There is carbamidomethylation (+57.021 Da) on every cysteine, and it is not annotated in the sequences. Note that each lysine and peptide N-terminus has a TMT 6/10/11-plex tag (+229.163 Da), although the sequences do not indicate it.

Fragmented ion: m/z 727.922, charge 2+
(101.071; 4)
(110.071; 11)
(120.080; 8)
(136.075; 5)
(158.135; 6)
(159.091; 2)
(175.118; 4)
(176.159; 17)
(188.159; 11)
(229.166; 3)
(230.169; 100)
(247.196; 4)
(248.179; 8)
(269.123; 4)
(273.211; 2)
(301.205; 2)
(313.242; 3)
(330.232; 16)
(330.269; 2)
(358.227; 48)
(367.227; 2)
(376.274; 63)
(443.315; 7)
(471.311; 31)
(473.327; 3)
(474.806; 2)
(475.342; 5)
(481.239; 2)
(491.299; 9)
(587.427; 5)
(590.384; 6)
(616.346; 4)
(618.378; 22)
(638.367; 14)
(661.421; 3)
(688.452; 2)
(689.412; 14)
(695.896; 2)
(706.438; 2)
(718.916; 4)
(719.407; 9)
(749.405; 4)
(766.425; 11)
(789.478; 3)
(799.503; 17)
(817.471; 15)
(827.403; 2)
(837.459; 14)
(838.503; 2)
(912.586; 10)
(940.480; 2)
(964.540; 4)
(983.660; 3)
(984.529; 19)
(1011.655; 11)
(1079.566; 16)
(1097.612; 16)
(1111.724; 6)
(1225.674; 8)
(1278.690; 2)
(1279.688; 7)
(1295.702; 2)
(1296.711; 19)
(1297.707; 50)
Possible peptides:
#1 QLFAQFDK (high)
Chemical formula: C63[13C]8H109N13[15N]2O17
Share of listed intensity explained: 64%
Cleavages seen: 7 of 7
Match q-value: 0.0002
Source protein: EF-hand domain-containing protein (NEMVEDRAFT_v1g131227, A7STK5)
Taxon: Nematostella vectensis
Order taken from the database: none
Fragment matches: 101.07 Q immonium, 120.08 F immonium, 230.17 cleaved tag, 330.23 a1, 358.23 b1, 376.27 y1, 443.32 a2, 471.31 b2, 491.30 y2, 590.38 a3, 618.38 b3, 638.37 y3, 661.42 a4, 689.41 b4, 718.92 precursor-H2O++, 719.41 precursor-NH3++, 749.41 y4-NH3, 766.43 y4, 789.48 a5, 817.47 b5, 837.46 y5, 964.54 b6, 984.53 y6, 1079.57 b7, 1097.61 y7

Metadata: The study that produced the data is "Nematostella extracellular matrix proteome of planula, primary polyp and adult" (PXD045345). Sample source (organism): Nematostella vectensis. Enzyme: trypsin. Instrument = Q Exactive.